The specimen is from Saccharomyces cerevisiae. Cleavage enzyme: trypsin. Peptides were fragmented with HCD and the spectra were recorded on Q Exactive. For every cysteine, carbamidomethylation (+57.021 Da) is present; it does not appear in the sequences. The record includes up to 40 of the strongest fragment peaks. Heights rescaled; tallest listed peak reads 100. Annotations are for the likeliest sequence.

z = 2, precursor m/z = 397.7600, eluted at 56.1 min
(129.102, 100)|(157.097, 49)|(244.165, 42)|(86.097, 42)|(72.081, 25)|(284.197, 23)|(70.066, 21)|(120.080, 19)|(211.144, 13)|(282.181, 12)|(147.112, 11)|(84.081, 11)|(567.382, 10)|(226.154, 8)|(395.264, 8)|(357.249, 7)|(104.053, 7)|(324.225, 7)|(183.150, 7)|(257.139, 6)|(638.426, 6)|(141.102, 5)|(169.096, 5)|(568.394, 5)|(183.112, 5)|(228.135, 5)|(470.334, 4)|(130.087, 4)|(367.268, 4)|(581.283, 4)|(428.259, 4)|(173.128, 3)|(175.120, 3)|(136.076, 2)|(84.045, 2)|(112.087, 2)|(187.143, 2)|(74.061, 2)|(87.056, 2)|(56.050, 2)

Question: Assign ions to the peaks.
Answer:
147.11 y1 +K
244.17 y2 +P
357.25 y3 +L
470.33 y4 +L
567.38 y5 +P
284.20 y5(2+)
638.43 y6 +A
157.10 b2 +GV
228.14 b3 +A
130.09 y1-NH3
226.15 y2-H2O
129.10 a2
141.10 int. AP-CO
169.10 int. AP
183.15 int. PL-CO
211.14 int. PL
282.18 int. APL
395.26 int. APLL
70.07 imm(P)
72.08 imm(V)
84.08 imm(K-NH3)
86.10 imm(L/I)

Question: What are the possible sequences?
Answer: GVAPLLPK
Chance of being right: 0.99
Lower-ranked matches: none

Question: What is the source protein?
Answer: Glutamate--cysteine ligase (GSH1, P32477), residues 330 to 337.

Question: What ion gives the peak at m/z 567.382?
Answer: m/z 567.382 = y5; the last 5 residues (PLLPK), charge 1+.

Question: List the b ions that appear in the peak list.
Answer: b2 and b3.

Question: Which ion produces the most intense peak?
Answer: m/z 129.102, ion a2, the first 2 residues (GV), charge 1+, minus CO.